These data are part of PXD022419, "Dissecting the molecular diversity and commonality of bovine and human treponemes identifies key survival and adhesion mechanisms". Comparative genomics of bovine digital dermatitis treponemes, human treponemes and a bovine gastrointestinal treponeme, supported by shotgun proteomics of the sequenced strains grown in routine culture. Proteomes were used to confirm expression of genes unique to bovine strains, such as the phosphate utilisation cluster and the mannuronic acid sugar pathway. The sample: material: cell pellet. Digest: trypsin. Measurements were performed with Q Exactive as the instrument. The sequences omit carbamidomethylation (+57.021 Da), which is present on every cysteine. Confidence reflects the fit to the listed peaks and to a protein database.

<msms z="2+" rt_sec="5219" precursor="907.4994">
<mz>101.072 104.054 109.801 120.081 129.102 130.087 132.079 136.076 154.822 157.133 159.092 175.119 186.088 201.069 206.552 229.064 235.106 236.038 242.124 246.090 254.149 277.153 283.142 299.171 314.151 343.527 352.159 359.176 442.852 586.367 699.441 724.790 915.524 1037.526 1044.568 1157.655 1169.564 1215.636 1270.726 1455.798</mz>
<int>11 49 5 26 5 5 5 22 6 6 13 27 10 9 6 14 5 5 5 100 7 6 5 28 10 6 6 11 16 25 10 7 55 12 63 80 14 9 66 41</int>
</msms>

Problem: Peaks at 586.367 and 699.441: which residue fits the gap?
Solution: The separation is 113.074, consistent with leucine or isoleucine (L/I) at residue mass 113.084.

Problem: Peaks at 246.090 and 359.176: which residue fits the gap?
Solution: Here the gap is 113.086, a match for leucine or isoleucine (L/I) with its residue mass of 113.084.

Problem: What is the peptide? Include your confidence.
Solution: MNIGQILESELGLAGLR
Probability correct: 99%

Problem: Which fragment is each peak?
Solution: {"246.09": "b2+", "1157.66": "y11+", "1270.73": "y12+", "1044.57": "y10+", "915.52": "y9+", "104.05": "Imm-M", "1455.80": "y14+", "299.17": "int. IGQ", "175.12": "y1+", "586.37": "y6+", "229.06": "b2-NH3+", "101.07": "Imm-Q", "359.18": "b3+", "186.09": "int. GQ", "699.44": "y7+"}